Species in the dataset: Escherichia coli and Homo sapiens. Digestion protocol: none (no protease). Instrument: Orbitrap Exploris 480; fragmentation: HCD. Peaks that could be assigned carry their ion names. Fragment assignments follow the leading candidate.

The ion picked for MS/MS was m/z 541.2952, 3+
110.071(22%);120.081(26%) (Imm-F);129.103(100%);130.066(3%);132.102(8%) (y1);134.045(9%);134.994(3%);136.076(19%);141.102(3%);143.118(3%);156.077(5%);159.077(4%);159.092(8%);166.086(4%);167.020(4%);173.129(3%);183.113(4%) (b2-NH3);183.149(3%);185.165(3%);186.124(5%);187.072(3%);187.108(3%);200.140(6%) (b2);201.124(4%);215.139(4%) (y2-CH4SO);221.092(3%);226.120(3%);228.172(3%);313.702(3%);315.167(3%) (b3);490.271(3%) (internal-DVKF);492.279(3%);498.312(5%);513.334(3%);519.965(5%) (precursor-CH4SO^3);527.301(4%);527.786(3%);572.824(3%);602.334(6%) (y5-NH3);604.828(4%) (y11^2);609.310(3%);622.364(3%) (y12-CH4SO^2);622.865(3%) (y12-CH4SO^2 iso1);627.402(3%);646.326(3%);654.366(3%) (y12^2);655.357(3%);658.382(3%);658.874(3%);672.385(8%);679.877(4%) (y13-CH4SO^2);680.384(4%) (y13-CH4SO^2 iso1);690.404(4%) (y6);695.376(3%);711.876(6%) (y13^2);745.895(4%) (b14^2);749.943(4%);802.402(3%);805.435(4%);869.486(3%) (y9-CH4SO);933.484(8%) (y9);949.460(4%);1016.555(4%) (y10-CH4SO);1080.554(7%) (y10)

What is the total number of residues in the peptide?
Residue count: 15.

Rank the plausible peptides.
* AKDVKFGADARALM(ox)L [high]

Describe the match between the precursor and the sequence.
Referenced to the computed m/z of 541.2959, the error is -1.2 ppm.

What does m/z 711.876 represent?
The annotation at m/z 711.876 is y13^2, which stands for the last 13 residues (DVKFGADARALML), charge 2+.

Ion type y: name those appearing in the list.
y1, y6, y9, y10, y11, y12 and y13.